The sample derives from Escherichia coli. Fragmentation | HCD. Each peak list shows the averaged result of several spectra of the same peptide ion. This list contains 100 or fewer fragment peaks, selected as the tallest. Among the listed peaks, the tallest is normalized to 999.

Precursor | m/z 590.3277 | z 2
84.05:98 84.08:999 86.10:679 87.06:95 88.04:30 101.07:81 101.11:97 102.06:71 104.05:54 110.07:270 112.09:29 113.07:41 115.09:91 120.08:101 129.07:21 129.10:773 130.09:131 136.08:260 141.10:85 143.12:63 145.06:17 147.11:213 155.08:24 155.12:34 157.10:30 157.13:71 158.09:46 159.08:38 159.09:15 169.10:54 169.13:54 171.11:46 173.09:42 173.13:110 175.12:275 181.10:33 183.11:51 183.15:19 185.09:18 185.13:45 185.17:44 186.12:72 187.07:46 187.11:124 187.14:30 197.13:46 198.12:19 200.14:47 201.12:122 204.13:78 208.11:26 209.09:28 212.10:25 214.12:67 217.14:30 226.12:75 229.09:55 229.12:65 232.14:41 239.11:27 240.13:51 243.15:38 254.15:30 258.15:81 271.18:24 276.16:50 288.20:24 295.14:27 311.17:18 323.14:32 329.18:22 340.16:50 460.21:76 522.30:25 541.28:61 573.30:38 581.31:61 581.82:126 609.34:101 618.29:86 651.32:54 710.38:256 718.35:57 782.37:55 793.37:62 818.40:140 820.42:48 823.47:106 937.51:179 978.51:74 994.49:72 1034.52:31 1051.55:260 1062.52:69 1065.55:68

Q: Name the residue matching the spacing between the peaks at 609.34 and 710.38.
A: A difference of 101.04 is observed; it matches threonine (T), residue mass 101.05.

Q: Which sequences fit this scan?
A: KNNLTSAYIR
Est. probability: 99%

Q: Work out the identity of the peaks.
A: 84.08: immonium K-NH3 | 86.10: immonium L/I | 87.06: immonium N | 101.11: a1 | 112.09: immonium R-NH3 | 136.08: immonium Y | 158.09: y1-NH3 | 175.12: y1 | 226.12: b2-NH3 | 243.15: b2 | 271.18: y2-NH3 | 288.20: y2 | 311.17: internal-NLT-H2O | 329.18: internal-NLT | 340.16: b3-NH3 | 522.30: y4 | 581.82: precursor-NH3^2+ | 609.34: y5 | 710.38: y6 | 823.47: y7 | 937.51: y8 | 1034.52: y9-NH3 | 1051.55: y9

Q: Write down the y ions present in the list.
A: y1, y2, y4, y5, y6, y7, y8 and y9.